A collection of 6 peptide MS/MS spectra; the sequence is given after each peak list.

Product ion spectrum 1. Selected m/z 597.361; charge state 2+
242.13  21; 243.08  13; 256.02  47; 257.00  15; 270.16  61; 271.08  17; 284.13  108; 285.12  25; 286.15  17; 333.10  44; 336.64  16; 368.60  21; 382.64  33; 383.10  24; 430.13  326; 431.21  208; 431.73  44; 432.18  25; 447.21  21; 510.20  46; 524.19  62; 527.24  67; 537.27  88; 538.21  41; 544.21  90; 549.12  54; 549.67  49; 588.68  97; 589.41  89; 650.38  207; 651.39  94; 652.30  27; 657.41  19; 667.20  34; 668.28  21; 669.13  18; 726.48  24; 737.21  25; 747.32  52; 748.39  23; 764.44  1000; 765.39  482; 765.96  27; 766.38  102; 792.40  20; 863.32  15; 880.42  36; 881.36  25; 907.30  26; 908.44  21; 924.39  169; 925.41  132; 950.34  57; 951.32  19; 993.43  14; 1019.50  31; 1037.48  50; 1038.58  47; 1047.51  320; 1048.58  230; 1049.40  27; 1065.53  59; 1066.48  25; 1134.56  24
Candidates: {"[Formyl]-GALIGPGGIVRR": 0.85}
Mods: formylation on the N-terminus; Elemental formula: C52H92N18O14; Matched intensity: 44%; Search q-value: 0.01; Protein: Protein SCP160 (SCP160, P06105); Protein positions: 952-963; Stretches of unproven order: G1-A2, G5-P6, G7-I9, V10-R11
Peak labels: 430.13: y(3); 924.39: y(9); 1037.48: y(10); 270.16: b(3); 383.10: b(4); 537.27: b(6); 764.44: b(9); 1019.50: b(11); 242.13: a(3); 538.21: b(6) iso1; 765.39: b(9) iso1

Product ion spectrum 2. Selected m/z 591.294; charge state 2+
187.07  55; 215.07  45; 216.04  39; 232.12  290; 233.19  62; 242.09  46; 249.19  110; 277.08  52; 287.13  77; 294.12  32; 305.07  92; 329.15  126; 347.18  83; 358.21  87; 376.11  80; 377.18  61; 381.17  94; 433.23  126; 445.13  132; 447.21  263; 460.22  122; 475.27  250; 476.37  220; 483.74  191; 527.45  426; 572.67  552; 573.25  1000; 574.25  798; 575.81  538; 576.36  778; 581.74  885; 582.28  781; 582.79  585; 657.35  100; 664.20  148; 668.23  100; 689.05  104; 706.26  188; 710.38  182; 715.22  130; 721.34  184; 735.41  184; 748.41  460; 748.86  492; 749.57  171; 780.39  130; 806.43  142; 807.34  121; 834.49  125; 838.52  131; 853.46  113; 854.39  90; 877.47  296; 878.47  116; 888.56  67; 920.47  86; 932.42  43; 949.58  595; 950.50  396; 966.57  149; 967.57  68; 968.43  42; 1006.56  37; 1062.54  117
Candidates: {"SQIFSTAAAGQT": 0.99}
Mods: none; Elemental formula: C50H80N14O19; Matched intensity: 20%; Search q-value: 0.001; Protein: Import motor subunit, mitochondrial (SSC1, P0CS90); Protein positions: 446-457; Peptide ends: one end was not made by the enzyme; Stretches of unproven order: S1-Q2, S5-A7, G10-Q11
Peak labels: 305.07: y(3); 376.11: y(4); 447.21: y(5); 706.26: y(8); 853.46: y(9); 966.57: y(10); 329.15: b(3); 735.41: b(7); 806.43: b(8); 877.47: b(9); 1062.54: b(11); 287.13: y(3)-H2O; 358.21: y(4)-H2O; 582.28: prec-H2O 2+; 878.47: b(9) iso1; 967.57: y(10) iso1

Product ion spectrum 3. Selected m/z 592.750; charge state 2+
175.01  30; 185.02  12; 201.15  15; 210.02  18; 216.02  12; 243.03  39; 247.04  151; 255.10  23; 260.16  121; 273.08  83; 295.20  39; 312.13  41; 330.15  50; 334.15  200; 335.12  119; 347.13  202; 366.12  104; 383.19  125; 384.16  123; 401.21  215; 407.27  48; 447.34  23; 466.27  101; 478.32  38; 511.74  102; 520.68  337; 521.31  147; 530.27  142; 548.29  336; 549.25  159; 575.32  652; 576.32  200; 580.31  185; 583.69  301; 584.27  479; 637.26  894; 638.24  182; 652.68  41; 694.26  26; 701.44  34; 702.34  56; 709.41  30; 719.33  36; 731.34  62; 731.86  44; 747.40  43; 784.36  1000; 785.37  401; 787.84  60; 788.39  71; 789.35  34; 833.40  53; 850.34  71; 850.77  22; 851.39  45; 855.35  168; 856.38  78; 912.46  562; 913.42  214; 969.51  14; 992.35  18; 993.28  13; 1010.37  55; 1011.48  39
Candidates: {"SGQGAFGNMCRG": 0.90}
Peak labels: 466.27: y(4); 580.31: y(5); 637.26: y(6); 784.36: y(7); 855.35: y(8); 912.46: y(9); 520.68: y(10) 2+; 273.08: b(3); 330.15: b(4); 401.21: b(5); 548.29: b(6); 719.33: b(8); 850.34: b(9); 255.10: b(3)-H2O; 312.13: b(4)-H2O; 383.19: b(5)-H2O; 530.27: b(6)-H2O; 701.44: b(8)-H2O; 702.34: b(8)-NH3; 833.40: b(9)-NH3; 583.69: prec-H2O 2+; 549.25: b(6) iso1; 638.24: y(6) iso1; 785.37: y(7) iso1; 856.38: y(8) iso1; 913.42: y(9) iso1

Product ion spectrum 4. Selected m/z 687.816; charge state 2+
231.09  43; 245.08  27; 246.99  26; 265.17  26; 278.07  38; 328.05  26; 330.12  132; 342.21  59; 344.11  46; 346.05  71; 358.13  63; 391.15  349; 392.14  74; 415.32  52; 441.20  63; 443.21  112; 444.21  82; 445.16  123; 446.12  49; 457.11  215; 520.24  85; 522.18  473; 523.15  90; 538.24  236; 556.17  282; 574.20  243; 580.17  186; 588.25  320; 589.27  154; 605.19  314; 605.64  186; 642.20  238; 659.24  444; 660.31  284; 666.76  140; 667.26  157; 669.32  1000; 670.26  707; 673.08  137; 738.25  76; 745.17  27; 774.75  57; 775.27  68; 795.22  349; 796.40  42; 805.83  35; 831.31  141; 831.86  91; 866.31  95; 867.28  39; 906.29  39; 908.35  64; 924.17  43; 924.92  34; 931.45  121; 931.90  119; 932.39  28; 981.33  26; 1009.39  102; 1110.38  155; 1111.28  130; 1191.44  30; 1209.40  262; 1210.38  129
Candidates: {"AMYTLSAQDEVF": 0.90}
Mods: none; Elemental formula: C61H91N13O21S; Matched intensity: 20%; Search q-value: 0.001; Protein: Small ribosomal subunit protein RACK1 (ASC1, P38011); Protein positions: 230-241; Peptide ends: one end was not made by the enzyme; Stretches of unproven order: A1-Y3
Peak labels: 265.17: y(2); 795.22: y(7); 908.35: y(8); 1009.39: y(9); 580.17: b(5); 667.26: b(6); 738.25: b(7); 866.31: b(8); 981.33: b(9); 1110.38: b(10); 1209.40: b(11); 246.99: y(2)-H2O; 1191.44: b(11)-H2O; 796.40: y(7) iso1; 867.28: b(8) iso1; 1111.28: b(10) iso1; 1210.38: b(11) iso1

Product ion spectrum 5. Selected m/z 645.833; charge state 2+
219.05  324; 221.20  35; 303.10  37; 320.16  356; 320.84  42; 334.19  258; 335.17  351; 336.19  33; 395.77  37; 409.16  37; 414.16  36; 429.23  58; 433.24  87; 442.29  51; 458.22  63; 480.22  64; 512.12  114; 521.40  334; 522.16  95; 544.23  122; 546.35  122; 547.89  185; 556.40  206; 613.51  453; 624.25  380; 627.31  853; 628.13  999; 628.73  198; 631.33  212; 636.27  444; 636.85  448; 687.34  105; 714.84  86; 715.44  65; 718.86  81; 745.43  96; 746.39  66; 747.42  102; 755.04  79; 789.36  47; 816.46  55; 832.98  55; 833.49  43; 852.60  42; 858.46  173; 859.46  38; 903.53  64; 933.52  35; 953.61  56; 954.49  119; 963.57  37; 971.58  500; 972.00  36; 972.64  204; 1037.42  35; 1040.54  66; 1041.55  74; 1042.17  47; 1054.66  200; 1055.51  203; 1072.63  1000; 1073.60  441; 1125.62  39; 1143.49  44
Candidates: {"LLTSESNIITPC": 0.90}
Protein: Clustered mitochondria protein 1 (CLU1, Q03690); Protein positions: 205-216
Peak labels: 219.05: y(2); 320.16: y(3); 433.24: y(4); 546.35: y(5); 747.42: y(7); 963.57: y(9); 544.23: b(5); 631.33: b(6); 745.43: b(7); 858.46: b(8); 971.58: b(9); 1072.63: b(10); 303.10: y(3)-NH3; 953.61: b(9)-H2O; 954.49: b(9)-NH3; 1054.66: b(10)-H2O; 1055.51: b(10)-NH3; 636.85: prec-H2O 2+; 1073.60: b(10) iso1

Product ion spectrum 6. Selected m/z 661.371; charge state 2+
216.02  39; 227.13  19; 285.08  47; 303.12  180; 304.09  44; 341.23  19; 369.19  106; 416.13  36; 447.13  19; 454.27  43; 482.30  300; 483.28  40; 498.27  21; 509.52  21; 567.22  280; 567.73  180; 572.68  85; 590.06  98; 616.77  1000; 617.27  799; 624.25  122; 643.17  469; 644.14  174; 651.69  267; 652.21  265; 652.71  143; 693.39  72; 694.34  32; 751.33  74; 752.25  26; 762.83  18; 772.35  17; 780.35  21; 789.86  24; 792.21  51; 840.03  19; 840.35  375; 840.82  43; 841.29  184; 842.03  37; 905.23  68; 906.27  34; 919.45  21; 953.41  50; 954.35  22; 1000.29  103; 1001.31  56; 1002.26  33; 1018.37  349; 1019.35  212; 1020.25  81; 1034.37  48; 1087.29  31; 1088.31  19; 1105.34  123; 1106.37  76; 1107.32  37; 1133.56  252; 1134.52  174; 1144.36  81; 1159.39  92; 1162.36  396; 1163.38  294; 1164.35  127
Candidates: {"IIAAIPNPEDVVA": 0.90}
Mods: none; Elemental formula: C60H100N14O19; Matched intensity: 21%; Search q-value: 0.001; Peptide ends: one end was not made by the enzyme; Stretches of unproven order: P6-N7, P8-E9, V12-A13
Peak labels: 840.35: y(8); 953.41: y(9); 227.13: b(2); 369.19: b(4); 482.30: b(5); 693.39: b(7); 919.45: b(9); 1034.37: b(10); 1133.56: b(11); 772.35: b(8)-H2O; 454.27: a(5); 652.21: prec-H2O 2+; 483.28: b(5) iso1; 694.34: b(7) iso1; 954.35: y(9) iso1; 1134.52: b(11) iso1

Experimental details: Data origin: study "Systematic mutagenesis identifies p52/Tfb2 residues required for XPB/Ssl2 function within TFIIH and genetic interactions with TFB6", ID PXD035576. The sample originates from Saccharomyces cerevisiae. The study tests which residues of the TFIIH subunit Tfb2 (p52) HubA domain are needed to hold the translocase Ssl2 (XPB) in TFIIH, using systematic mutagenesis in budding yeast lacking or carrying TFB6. Proteolysis was carried out with trypsin. MS used: Orbitrap Eclipse. Fragments were measured at unit resolution, so match them within 0.5 m/z.